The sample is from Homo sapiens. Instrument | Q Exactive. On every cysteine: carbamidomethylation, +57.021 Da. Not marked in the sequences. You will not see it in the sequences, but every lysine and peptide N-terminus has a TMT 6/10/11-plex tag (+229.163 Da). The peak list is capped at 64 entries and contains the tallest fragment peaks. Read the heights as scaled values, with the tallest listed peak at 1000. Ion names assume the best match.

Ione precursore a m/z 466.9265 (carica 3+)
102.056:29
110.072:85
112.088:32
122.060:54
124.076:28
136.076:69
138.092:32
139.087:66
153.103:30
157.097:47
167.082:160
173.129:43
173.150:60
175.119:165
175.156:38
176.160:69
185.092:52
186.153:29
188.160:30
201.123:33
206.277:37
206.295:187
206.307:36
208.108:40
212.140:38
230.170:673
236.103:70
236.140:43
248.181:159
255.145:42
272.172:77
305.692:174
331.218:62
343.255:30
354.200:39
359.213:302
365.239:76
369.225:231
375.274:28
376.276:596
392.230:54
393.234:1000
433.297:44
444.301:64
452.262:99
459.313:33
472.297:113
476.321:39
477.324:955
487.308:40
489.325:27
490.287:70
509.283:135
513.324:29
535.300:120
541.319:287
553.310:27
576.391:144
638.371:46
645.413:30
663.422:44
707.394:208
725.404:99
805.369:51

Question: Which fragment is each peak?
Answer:
| m/z | ion |
|---|---|
| 477.324 | y2 |
| 230.170 | whole tag |
| 376.276 | y1 |
| 359.213 | b1 |
| 541.319 | b3-H3PO4 |
| 576.391 | y3 |
| 472.297 | b2 |
| 725.404 | b5-H3PO4 |
| 444.301 | a2 |
| 331.218 | a1 |
| 805.369 | b5-H2O |
| 638.371 | b4-H3PO4 |
| 663.422 | y4 |
| 459.313 | y2-H2O |
| 645.413 | y4-H2O |
| 102.056 | imm. E |

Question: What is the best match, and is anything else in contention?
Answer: EIS[Phospho]PSVTK
Estimated probability: 99%
Alternative assignments: -

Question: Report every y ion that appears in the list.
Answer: y1, y2, y3 and y4.

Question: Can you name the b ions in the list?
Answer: b1 and b2.

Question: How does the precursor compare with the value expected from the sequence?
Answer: The mass error is +0.3 ppm, as the calculated m/z is 466.9264.

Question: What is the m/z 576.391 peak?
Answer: The peak at m/z 576.391 comes from y3, that is, the last 3 residues (VTK), charge 1+.